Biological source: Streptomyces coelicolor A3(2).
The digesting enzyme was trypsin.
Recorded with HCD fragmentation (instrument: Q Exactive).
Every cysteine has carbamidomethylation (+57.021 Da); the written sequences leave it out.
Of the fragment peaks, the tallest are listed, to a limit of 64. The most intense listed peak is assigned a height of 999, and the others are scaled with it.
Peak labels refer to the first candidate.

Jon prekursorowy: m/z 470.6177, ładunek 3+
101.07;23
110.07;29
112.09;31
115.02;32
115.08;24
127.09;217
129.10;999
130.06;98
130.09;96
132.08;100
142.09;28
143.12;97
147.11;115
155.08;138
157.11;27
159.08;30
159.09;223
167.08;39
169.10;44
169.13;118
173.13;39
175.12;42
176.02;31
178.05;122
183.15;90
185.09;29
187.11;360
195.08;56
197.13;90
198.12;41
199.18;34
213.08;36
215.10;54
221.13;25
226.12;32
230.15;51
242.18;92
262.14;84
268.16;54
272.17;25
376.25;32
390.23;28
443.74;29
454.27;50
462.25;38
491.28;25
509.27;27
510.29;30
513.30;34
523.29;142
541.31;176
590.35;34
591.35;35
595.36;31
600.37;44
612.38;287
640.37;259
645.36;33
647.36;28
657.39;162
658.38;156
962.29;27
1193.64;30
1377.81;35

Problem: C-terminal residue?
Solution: K, that is, lysine.

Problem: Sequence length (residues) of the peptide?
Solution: Peptide length = 13 residues.

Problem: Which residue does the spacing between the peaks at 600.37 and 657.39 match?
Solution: The spacing of 57.02 matches glycine (G), whose residue mass is 57.02.

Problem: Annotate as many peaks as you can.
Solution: y1 +K 147.11; y2 +D 262.14; y3 +K 390.23; y5 +PL 600.37; y6 +G 657.39; b4 454.27; b5 +S 541.31; b6 +V 640.37; y1-H2O 129.10; y1-NH3 130.09; y3-NH3 2+ 187.11; b5-H2O 523.29; a6 612.38; internal-IGP 268.16; Imm-R-NH3 112.09

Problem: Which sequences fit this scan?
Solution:
- RPSLSVIGPLKDK 99%